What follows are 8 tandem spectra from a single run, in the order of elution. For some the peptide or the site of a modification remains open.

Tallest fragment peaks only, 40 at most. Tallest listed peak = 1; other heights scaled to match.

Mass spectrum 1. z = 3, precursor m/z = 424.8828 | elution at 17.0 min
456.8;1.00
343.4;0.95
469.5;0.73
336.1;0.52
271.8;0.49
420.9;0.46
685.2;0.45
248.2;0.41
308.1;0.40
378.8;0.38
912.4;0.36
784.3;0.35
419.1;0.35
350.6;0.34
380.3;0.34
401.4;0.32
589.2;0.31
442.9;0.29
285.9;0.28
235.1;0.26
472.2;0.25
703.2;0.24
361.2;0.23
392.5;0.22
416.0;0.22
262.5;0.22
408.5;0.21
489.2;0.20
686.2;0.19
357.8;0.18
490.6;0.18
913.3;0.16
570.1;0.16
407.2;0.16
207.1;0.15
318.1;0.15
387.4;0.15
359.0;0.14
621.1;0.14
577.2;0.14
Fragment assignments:
248.2	y2 +TK
361.2	y3 +I
489.2	y4 +Q
703.2	y6 +DV
420.9	y7++ +H
469.5	y8++ +P
359.0	y9+++ +H
336.1	b3 +ES(-h2o)H
570.1	b5 +PH
685.2	b6 +D
343.4	b6++
784.3	b7 +V
392.5	b7++
912.4	b8 +Q
456.8	b8++
472.2	y4-NH3
318.1	b3-H2O
308.1	a3
285.9	b5++ or y5-H2O++
419.1	parent-H2O+++
686.2	b6 M+1
913.3	b8 M+1
ID: ES(-h2o)HPHDVQITK (weak, 50%) / E(-h2o)SHPHDVQITK (very weak, 35%)

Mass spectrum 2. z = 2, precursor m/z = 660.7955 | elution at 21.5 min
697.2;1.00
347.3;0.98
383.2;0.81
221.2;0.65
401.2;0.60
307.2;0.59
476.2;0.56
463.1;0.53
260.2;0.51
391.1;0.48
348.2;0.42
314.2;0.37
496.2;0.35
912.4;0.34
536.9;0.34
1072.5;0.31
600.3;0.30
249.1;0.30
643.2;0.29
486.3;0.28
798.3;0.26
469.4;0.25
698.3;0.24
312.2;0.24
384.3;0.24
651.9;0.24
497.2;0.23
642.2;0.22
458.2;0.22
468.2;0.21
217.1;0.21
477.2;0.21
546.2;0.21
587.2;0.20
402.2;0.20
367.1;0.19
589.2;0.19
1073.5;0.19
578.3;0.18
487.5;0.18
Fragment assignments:
307.2	y2 +C(cam)K
463.1	y4 +GV
600.3	y5 +H
697.2	y6 +P
798.3	y7 +T
912.4	y8 +N
1072.5	y9 +C(cam)
536.9	y9++
587.2	y10++ +T
249.1	b2 +FT
458.2	b8++
578.3	y10-H2O++
391.1	b3-H2O
221.2	a2
651.9	parent-H2O++
698.3	y6 M+1
1073.5	y9 M+1
ID: FTC(cam)NTPHGVC(cam)K (very strong, 99%)
Precursor mass error: +1.0 ppm
Specificity: one end was not made by the enzyme

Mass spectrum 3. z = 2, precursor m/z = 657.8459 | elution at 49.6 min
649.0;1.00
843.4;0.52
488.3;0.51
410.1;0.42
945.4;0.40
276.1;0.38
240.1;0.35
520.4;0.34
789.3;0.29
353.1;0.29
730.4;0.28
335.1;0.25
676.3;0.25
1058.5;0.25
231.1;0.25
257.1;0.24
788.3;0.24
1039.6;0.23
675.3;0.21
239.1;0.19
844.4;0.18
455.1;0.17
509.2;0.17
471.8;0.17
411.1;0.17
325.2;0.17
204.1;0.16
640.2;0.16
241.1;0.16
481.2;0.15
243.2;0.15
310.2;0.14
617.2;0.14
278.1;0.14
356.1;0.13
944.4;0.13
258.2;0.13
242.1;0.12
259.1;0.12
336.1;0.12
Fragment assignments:
278.1	y2 +MK
488.3	y4 +PI
617.2	y5 +E
730.4	y6 +L
843.4	y7 +L
471.8	y8++ +V
1039.6	y9 +P
520.4	y9++
276.1	b2 +C(cam)N(deam)
356.1	b3-NH3
455.1	b4-NH3
649.0	parent-H2O++
844.4	y7 M+1
ID: C(cam)N(deam)PVLLEPIMK (very strong, 99%)
Precursor mass error: +3.7 ppm

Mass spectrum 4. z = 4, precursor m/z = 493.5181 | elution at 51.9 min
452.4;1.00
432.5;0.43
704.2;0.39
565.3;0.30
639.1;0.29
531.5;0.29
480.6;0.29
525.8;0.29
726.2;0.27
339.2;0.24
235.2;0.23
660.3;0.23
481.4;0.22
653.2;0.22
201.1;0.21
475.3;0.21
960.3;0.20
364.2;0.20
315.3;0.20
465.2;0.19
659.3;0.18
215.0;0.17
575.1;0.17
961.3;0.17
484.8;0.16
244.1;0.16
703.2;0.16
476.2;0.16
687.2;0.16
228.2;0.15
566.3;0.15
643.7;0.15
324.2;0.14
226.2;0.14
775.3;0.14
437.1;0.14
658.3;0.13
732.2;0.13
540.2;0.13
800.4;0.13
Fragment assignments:
540.2	y4
726.2	y5 +W
432.5	y6++ +H
960.3	y7 +P
480.6	y7++
531.5	y8++ +T
653.2	y10++ +GW
703.2	y11++ +T
226.2	b2 +KP
339.2	b3 +I
452.4	b4 +I
565.3	b5 +I
244.1	y2-H2O
566.3	b5 M+1
ID: KPIIITGWTPHWMFSR via the M+1 peak (very strong, 99%)

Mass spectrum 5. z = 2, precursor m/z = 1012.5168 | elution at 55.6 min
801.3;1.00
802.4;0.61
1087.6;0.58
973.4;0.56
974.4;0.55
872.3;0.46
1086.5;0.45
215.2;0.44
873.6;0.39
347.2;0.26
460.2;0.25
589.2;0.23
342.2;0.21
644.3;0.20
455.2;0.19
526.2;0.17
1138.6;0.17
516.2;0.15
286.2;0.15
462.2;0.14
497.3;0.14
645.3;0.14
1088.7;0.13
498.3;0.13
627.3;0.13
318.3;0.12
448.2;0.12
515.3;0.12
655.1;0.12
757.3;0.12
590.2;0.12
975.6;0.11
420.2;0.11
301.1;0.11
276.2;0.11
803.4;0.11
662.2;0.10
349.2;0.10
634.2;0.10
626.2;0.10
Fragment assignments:
276.2	y2 +EK
347.2	y3 +A
460.2	y4 +L
589.2	y5 +E
801.3	y7 +PD
872.3	y8 +A
973.4	y9 +T
1086.5	y10 +L
215.2	b2 +TL
286.2	b3 +A
515.3	b6 +GN(deam)G
662.2	b7 +F
497.3	b6-H2O
644.3	b7-H2O
757.3	b8-H2O
634.2	a7
590.2	y5 M+1
802.4	y7 M+1
ID: TLAGN(deam)GFLYLTAPDELAEK (strong, 90%)
Precursor mass error: +2.0 ppm

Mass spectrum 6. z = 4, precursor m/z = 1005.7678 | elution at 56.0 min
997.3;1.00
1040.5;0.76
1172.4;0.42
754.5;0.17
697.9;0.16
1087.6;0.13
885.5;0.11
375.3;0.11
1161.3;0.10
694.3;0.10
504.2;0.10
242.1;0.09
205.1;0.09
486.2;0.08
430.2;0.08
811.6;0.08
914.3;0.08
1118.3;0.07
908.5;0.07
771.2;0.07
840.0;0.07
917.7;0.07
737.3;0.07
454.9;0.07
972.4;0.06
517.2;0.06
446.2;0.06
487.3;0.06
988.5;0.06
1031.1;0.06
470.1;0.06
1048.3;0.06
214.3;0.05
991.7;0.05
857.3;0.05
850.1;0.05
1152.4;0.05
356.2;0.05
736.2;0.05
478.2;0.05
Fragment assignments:
470.1	y4
908.5	y8
454.9	y8++
991.7	y17++
1040.5	y18++ +P
1161.3	y20++ +EI
885.5	y23+++ +MSD
205.1	b2 +FG
375.3	b4 +IG
850.1	b16++
914.3	b17++ +E
754.5	y7-NH3
1031.1	y18-H2O++
1087.6	y19-H2O++
ID: FGIGMYGLRPSADMSDEIPFQLRPAFTLHSTLSHVK via the M+1 peak (strong, 90%)

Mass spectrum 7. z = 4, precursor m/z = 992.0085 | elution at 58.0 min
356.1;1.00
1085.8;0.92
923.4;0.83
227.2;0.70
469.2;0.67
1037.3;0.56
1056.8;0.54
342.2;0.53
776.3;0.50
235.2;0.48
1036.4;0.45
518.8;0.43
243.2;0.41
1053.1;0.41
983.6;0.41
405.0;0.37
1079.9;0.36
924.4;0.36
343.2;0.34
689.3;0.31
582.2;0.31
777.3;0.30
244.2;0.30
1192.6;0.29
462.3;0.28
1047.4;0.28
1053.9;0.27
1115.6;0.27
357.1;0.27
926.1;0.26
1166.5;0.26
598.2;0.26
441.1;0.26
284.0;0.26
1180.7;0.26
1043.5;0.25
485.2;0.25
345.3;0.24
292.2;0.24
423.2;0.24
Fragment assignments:
423.2	y3 +FTR
689.3	y5 +HE
345.3	y5++
776.3	y6 +S
923.4	y7 +F
462.3	y7++
1036.4	y8 +I
518.8	y8++
1192.6	y10 +GV
1053.1	y29+++
227.2	b2 +IL
356.1	b3 +E
469.2	b4 +L
582.2	b5 +L
1115.6	b10
441.1	a4
357.1	b3 M+1
777.3	y6 M+1
924.4	y7 M+1
ID: ILELLEPHGLPADAIRPAWGMSETSSGVIFSHEFTR via the M+1 peak (strong, 90%)

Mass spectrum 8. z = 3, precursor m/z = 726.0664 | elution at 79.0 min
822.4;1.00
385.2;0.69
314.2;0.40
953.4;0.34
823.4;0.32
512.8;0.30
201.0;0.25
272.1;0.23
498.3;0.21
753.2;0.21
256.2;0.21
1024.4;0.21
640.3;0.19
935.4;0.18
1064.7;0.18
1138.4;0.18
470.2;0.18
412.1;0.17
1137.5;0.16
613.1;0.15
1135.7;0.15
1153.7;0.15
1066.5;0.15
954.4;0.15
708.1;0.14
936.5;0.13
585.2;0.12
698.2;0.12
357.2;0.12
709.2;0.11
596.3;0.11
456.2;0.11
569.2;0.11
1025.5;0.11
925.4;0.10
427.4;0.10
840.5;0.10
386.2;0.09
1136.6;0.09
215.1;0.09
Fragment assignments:
272.1	y2 +PR
822.4	y7
953.4	y8 +M
470.2	b5
569.2	b6 +V
935.4	y8-H2O
385.2	b8++ or a4
823.4	y7 M+1
936.5	y8-H2O M+1
954.4	y8 M+1
ID: LLADGVKADILNMPN(deam)PLQPR (very weak, 30%) / LLADGVKADILNMPNPLQ(deam)PR (very weak, 20%)

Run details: The sample analysed here came from Bacillus subtilis subsp. subtilis NCIB 3610 = ATCC 6051 = DSM 10. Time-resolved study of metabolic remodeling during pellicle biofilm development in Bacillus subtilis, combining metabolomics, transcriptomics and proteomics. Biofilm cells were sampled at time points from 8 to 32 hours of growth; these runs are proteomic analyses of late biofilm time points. Digestion: trypsin. Fragmented using HCD. MS2 resolution: low (0.5 m/z tolerance).